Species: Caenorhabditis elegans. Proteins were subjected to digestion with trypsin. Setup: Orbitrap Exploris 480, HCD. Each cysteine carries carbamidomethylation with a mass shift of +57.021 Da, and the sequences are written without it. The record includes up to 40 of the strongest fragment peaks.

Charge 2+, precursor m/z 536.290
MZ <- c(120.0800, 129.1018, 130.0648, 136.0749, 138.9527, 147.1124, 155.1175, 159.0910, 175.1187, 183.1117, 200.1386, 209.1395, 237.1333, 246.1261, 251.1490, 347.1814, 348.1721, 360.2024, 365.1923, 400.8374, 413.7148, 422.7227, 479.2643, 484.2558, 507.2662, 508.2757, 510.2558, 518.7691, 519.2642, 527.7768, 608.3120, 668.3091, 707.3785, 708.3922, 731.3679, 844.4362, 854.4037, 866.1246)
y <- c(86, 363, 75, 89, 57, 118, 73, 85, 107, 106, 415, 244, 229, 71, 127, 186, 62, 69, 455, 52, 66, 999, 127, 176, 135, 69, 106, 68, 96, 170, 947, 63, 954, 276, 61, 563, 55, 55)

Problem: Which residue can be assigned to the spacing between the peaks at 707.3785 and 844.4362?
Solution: The residue mass of histidine (H) is 137.0589, which matches the gap of 137.0577.

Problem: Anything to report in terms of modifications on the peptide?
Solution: No, none.

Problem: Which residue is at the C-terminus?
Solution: R = arginine.

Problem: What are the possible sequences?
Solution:
* NLHVTFQGR (0.99)

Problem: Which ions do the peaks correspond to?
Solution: 120.0800 is imm F | 175.1187 is y1 | 200.1386 is a2 | 209.1395 is internal HV-CO | 237.1333 is internal HV | 251.1490 is internal LH | 347.1814 is b3-H2O | 348.1721 is b6-NH3++ | 360.2024 is y3 | 365.1923 is b3 | 413.7148 is y7-H2O++ | 422.7227 is y7++ | 479.2643 is y8++ | 507.2662 is y4 | 527.7768 is prec-NH3++ | 608.3120 is y5 | 707.3785 is y6 | 844.4362 is y7

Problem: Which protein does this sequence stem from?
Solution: WD_REPEATS_REGION domain-containing protein (CELE_Y39G10AR.9, Q95XR3), residues 104 to 112.